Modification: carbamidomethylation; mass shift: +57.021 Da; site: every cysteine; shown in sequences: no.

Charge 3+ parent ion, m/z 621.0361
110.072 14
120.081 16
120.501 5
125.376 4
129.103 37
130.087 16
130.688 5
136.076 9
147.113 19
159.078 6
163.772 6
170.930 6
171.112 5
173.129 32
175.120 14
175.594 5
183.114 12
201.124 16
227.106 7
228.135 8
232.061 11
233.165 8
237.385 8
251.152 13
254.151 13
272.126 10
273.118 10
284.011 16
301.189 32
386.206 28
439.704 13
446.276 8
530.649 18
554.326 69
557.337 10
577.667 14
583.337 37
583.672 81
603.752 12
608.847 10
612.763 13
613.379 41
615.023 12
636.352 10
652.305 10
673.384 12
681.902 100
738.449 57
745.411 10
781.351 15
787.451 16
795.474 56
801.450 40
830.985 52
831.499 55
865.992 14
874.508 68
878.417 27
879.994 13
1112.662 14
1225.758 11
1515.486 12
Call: LSANLHLVLNRQNQLK
Estimated probability: 99%
Other contenders: -
Mods: none | Molecular formula: C81H141N27O23 | Monoisotopic mass: 1860.0694 Da | Cleavages seen: 9 of 15 | Organism: Homo sapiens | Neutral mass: 1860.086 Da
Peaks accounted for:
147.113 → y1
1112.662 → y9
1225.758 → y10
613.379 → y10^2
681.902 → y11^2
738.449 → y12^2
795.474 → y13^2
530.649 → y13^3
830.985 → y14^2
554.326 → y14^3
874.508 → y15^2
583.337 → y15^3
201.124 → b2
386.206 → b4
636.352 → b6
801.450 → b14^2
129.103 → y1-18
130.087 → y1-17
673.384 → y11-17^2
865.992 → y15-17^2
183.114 → b2-18
254.151 → b3-18
173.129 → a2
615.023 → precursor-18^3
159.078 → internal SA
228.135 → internal NL
251.152 → internal LH
110.072 → imm. H

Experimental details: Sample from Homo sapiens. Digestion of the proteins employed trypsin. MS2 fragmentation method: HCD.